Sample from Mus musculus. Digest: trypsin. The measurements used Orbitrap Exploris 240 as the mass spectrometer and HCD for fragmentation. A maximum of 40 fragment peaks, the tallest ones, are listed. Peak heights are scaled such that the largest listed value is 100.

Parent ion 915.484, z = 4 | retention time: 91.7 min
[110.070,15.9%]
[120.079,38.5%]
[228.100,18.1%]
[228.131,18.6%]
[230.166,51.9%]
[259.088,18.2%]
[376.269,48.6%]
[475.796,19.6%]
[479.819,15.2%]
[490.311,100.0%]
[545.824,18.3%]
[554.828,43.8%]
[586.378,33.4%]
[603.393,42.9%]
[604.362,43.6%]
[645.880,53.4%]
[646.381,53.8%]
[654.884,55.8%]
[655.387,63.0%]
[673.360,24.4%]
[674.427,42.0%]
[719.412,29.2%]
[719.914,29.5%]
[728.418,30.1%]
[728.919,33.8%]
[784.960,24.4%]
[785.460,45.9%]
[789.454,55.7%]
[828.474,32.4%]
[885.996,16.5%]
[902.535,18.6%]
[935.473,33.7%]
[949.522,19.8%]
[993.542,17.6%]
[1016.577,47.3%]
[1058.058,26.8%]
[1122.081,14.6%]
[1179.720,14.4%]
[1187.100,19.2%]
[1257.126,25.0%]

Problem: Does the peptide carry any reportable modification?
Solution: Yes, it carries a TMT 6/10/11-plex tag on the N-terminus, deamidation on N27 and a TMT 6/10/11-plex tag on K31.

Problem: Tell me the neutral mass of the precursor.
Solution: It is 3657.907 Da, since (m/z − 1.00728) × 4 gives that value.

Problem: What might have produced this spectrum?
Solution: [+229.1629]-RTVPPAVTGVTFLSGGQSEEEASINLN[+0.9840]AINK[+229.1629]
Match probability: 99%
Also possible: none in contention

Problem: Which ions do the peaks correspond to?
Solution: 376.269 -> y1 | 490.311 -> y2 | 603.393 -> y3 | 674.427 -> y4 | 789.454 -> y5 | 902.535 -> y6 | 1016.577 -> y7 | 586.378 -> b3 | 475.796 -> b7(2+) | 554.828 -> b9(2+) | 604.362 -> b10(2+) | 654.884 -> b11(2+) | 728.418 -> b12(2+) | 784.960 -> b13(2+) | 828.474 -> b14(2+) | 949.522 -> b17(2+) | 1122.081 -> b20(2+) | 545.824 -> b9-H2O(2+) | 645.880 -> b11-H2O(2+) | 719.412 -> b12-H2O(2+) | 1257.126 -> b23-NH3(2+) | 228.131 -> IN internal | 259.088 -> EE internal | 120.079 -> immonium F | 230.166 -> intact tag | 646.381 -> b11-H2O(2+) 13C | 655.387 -> b11(2+) 13C | 719.914 -> b12-H2O(2+) 13C | 728.919 -> b12(2+) 13C | 785.460 -> b13(2+) 13C

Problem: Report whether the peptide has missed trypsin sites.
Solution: Yes, 1; the enzyme did not cut after R1.